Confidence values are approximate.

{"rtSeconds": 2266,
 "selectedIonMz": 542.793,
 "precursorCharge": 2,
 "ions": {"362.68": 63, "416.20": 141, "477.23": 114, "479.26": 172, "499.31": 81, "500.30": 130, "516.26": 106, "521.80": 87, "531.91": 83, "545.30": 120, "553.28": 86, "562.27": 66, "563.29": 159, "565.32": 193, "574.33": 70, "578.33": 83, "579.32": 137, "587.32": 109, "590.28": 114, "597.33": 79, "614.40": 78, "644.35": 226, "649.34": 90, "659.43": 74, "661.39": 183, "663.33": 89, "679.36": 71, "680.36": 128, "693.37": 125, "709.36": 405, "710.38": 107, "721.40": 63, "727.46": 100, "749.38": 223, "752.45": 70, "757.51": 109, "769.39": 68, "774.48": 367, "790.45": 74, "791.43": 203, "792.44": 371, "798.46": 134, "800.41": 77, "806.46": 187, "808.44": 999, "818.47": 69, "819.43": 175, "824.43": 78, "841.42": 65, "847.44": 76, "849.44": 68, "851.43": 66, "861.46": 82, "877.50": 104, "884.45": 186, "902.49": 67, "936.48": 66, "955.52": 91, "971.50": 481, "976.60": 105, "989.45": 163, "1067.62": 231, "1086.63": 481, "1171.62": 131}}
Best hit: LYVMVNAKF
Confidence: 99%
Close rivals: none
Modified residues: none; Formula: C52H81N11O12S; Backbone bonds with an ion: 6 of 8; Source protein: Methylosome subunit pICln (CLNS1A, P54105); Protein positions: 78-86; Organism: Homo sapiens; Measured neutral mass: 1083.571 Da
Annotation: 479.26 y4 | 578.33 y5 | 709.36 y6 | 808.44 y7 | 971.50 y8 | 791.43 b7 | 902.49 b8-NH3 | 710.38 y6 isotope

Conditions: The analysed material came from Homo sapiens. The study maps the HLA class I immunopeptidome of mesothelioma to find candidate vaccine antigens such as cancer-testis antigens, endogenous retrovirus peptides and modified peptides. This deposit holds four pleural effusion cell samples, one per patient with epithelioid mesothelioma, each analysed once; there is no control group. Experimental condition: material: pleural effusion cells; clinical group: epithelioid malignant pleural mesothelioma; extract: HLA class I peptides (W6/32 immunoprecipitation). Enzyme: none (no digestion step). The spectra were recorded on Bruker Daltonics timsTOF series.